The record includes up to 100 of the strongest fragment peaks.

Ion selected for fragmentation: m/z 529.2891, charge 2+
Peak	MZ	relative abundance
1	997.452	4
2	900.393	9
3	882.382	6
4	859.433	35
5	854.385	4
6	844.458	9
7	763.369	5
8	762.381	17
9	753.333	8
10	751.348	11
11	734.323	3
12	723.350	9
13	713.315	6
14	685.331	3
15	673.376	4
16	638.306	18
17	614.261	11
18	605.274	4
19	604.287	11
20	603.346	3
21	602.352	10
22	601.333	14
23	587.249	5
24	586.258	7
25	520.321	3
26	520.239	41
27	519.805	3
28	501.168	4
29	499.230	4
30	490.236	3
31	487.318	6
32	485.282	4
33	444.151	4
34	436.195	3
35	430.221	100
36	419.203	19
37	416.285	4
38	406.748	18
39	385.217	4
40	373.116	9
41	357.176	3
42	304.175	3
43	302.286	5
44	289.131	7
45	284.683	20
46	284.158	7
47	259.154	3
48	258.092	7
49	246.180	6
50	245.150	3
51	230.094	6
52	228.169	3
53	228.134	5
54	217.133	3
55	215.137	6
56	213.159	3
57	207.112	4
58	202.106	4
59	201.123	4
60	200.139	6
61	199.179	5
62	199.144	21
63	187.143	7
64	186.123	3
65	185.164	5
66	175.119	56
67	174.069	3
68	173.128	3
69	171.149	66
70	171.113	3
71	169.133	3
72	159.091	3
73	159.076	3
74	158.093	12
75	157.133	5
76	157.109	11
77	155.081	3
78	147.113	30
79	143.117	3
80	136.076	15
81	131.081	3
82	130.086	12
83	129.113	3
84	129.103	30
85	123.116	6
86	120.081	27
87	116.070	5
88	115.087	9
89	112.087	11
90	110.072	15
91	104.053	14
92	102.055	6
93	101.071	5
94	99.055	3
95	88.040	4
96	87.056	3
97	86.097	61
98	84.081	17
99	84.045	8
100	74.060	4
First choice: VVPC(+57.02)DAGLVK [0.99]
Molecular formula: C46H80N12O14S | Calculated mass: 1056.5638 Da | Mass error: -0.1 ppm | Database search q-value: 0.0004
Labelled peaks:
y1	147.113
y2	246.180
y4	416.285
y5	487.318
y6	602.352
y7	762.381
y8	859.433
y8^2	430.221
b2	199.144
y1-H2O	129.103
y1-NH3	130.086
y2-H2O	228.169
a2	171.149
int DAGL	357.176
int PC(+57.02)D	373.116
int PC(+57.02)DA	444.151
int PC(+57.02)DAGL	614.261
K-NH3 immonium	84.081
L/I immonium	86.097
D immonium	88.040
Another precursor seems to contribute: RFDANFMR (2+, m/z 528.76): y1 175.119, b2 304.175, b3 419.203, b5 604.287, y5 638.306, b6 751.348, y6 753.333

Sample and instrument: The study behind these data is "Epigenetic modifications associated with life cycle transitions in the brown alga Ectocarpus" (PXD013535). Derived from Ectocarpus siliculosus. Recorded for this sample: strain: Ec32; material: histones from isolated nuclei; extract: acid-extracted histones, SDS-PAGE gel band, protease digest. enzyme=trypsin. Data were collected with HCD fragmentation on Q Exactive HF-X.